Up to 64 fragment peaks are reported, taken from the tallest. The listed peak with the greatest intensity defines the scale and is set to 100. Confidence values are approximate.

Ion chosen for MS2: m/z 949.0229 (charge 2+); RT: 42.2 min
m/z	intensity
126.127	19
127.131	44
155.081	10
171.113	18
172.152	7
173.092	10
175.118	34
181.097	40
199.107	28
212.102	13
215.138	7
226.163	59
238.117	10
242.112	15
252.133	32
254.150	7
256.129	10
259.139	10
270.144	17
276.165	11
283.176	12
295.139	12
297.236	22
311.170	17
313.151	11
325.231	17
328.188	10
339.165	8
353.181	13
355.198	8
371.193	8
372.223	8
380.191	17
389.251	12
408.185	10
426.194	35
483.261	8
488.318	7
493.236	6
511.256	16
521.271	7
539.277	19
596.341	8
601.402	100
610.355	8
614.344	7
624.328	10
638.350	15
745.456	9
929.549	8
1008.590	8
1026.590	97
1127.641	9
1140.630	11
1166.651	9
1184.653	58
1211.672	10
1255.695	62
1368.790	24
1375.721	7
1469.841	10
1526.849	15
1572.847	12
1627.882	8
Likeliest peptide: PTATGTLAGTPGGVDLVLTR (confident)
Mods: none; Observed mass: 1896.031 Da; Cleavage: one end was not made by the enzyme; Residues whose order the peaks leave open: P1-T2, G12-D15
Peak labels: {"y1": 175.12, "y2": 276.17, "y3": 389.25, "y4": 488.32, "y5": 601.40, "y9": 929.55, "y10": 1026.59, "y11": 1127.64, "y12": 1184.65, "y13": 1255.70, "y14": 1368.79, "y15": 1469.84, "y16": 1526.85, "y17": 1627.88, "b2": 199.11, "b3": 270.14, "b4": 371.19, "y2-NH3": 259.14, "y3-NH3": 372.22, "y10-H2O": 1008.59, "y12-H2O": 1166.65, "b2-H2O": 181.10, "b3-H2O": 252.13, "b4-H2O": 353.18, "b6-H2O": 511.26, "b7-H2O": 624.33, "a2": 171.11, "int(PG)": 155.08, "int(TA)": 173.09, "int(PGG)": 212.10, "int(TL)": 215.14, "int(GTP-H2O)": 238.12, "int(GTP)": 256.13, "int(PGGV)": 311.17, "int(GTPG)": 313.15, "int(VDL)": 328.19, "int(PGGVD)": 426.19, "int(PGGVDL)": 539.28}

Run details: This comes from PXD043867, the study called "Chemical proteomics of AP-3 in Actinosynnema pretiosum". Taxon: Actinosynnema pretiosum. The study asks which proteins of the ansamitocin P-3 (AP-3) producer Actinosynnema pretiosum bind its own product. Cell lysates were photo-crosslinked with an AP-3-derived diazirine-alkyne probe (QG-YNE) or a control probe lacking AP-3 (dead-YNE), enriched on streptavidin, and compared by TMT 2-plex in three assays with different UV exposure times. Proteolytic enzyme: trypsin. Instrument: Orbitrap Fusion Lumos (fragmentation by HCD).